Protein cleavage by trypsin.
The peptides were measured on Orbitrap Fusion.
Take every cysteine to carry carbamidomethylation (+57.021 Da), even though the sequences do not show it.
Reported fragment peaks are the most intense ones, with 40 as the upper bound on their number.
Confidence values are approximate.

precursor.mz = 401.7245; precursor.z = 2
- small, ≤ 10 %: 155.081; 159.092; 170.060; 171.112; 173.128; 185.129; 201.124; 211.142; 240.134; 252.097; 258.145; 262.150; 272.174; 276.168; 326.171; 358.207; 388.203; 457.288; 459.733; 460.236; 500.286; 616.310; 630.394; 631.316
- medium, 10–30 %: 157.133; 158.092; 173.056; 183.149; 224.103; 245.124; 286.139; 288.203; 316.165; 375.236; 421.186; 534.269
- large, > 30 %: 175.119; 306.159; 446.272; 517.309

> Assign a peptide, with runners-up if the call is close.
DGLAALSR
Chance of being right: 0.99

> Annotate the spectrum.
157.133: internal LA-CO; 158.092: y1-NH3; 171.112: internal GL; 173.056: b2; 173.128: internal LS-CO; 175.119: y1; 185.129: internal LA; 201.124: internal LS; 245.124: y2-NH3; 258.145: a3; 262.150: y2; 286.139: b3; 358.207: y3-NH3; 375.236: y3; 446.272: y4; 500.286: y5-NH3; 517.309: y5; 630.394: y6

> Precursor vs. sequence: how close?
theoretical_mz=401.7245; error=0.0 ppm.